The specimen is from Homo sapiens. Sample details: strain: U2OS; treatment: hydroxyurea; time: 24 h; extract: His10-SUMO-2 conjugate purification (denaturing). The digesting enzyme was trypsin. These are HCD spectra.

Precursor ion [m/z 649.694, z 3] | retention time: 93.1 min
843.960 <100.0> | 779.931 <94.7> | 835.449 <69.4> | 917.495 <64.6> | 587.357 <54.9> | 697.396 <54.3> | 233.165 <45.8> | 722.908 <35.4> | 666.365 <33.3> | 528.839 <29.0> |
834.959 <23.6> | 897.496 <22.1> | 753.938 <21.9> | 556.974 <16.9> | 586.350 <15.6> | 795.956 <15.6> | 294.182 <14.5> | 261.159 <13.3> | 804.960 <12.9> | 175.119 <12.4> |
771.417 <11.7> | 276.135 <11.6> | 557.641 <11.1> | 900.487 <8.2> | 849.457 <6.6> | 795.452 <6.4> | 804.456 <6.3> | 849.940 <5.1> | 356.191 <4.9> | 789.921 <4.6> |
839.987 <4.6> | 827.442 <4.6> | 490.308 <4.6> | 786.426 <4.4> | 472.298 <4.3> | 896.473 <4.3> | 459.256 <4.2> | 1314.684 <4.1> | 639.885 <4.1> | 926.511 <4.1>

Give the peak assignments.
y1	175.119
a2	233.165
b2	261.159
FQ internal	276.135
y4²⁺	294.182
QNL internal	356.191
y7²⁺	472.298
y8²⁺	528.839
y9²⁺	586.350
y10²⁺	666.365
y11²⁺	722.908
y12-NH3²⁺	771.417
y12²⁺	779.931
y13-H2O²⁺	834.959
y13-NH3²⁺	835.449
y13²⁺	843.960
y14²⁺	917.495
y10-NH3	1314.684

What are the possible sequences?
IFQNLC[Carbamidomethyl]DITRVLLWR 99%

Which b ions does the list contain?
b2.